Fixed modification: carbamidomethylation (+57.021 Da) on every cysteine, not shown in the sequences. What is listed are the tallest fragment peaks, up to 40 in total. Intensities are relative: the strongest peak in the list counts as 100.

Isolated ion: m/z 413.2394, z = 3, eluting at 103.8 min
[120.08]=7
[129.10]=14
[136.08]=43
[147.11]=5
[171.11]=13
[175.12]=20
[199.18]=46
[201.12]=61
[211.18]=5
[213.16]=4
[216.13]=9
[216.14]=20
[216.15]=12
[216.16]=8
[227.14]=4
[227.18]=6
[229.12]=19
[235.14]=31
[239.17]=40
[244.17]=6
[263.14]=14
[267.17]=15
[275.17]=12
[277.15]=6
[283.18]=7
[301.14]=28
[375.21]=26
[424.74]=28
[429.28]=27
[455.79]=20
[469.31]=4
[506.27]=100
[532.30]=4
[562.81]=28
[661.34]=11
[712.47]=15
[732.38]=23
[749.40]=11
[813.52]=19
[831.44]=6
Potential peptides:
1. LLYVAEAFRR (confidence 0.99)
Intensity explained: 56%
Backbone bonds with an ion: 6 of 9
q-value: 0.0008
Measured neutral mass: 1236.696 Da
Residues whose order the peaks leave open: A5-E6, A7-R9
Annotated peaks:
506.27 → y8 2+
199.18 → a2
136.08 → immonium Y
235.14 → internal YV-CO
424.74 → y7 2+
562.81 → y9 2+
375.21 → y6 2+
732.38 → y6-NH3
175.12 → y1
263.14 → internal YV
171.11 → internal VA
275.17 → y4 2+
749.40 → y6
661.34 → y5-NH3
120.08 → immonium F
277.15 → internal LY
227.18 → b2
831.44 → y7-NH3
532.30 → b9 2+

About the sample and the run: The sample is from Nautilia sp. PV-1. Peptides were generated by digestion with trypsin. The experiment used Q Exactive HF as its mass spectrometer.